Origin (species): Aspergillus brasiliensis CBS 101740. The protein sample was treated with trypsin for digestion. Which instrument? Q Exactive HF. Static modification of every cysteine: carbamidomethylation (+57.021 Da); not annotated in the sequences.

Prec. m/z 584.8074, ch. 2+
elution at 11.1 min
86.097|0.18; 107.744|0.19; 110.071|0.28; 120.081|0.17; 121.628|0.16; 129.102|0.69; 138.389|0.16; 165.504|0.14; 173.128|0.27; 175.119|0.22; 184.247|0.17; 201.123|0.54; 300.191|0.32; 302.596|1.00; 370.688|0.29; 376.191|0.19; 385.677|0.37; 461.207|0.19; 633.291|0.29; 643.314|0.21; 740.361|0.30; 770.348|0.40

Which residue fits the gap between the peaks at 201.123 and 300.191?
The difference is 99.068, which corresponds to valine (V), residue mass 99.068.

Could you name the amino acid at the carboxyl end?
That is arginine (R).

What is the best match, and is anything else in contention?
SLVVHAADNSR
Reliability: 99%

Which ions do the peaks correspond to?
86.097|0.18 [immonium L/I]; 107.744|0.19 [unknown]; 110.071|0.28 [immonium H]; 120.081|0.17 [unknown]; 121.628|0.16 [unknown]; 129.102|0.69 [unknown]; 138.389|0.16 [unknown]; 165.504|0.14 [unknown]; 173.128|0.27 [a2]; 175.119|0.22 [y1]; 184.247|0.17 [unknown]; 201.123|0.54 [b2]; 300.191|0.32 [b3]; 302.596|1.00 [unknown]; 370.688|0.29 [unknown]; 376.191|0.19 [y3]; 385.677|0.37 [y7^2]; 461.207|0.19 [unknown]; 633.291|0.29 [y6]; 643.314|0.21 [unknown]; 740.361|0.30 [unknown]; 770.348|0.40 [y7]

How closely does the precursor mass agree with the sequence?
The error is +0.5 ppm relative to the theoretical m/z of 584.8071.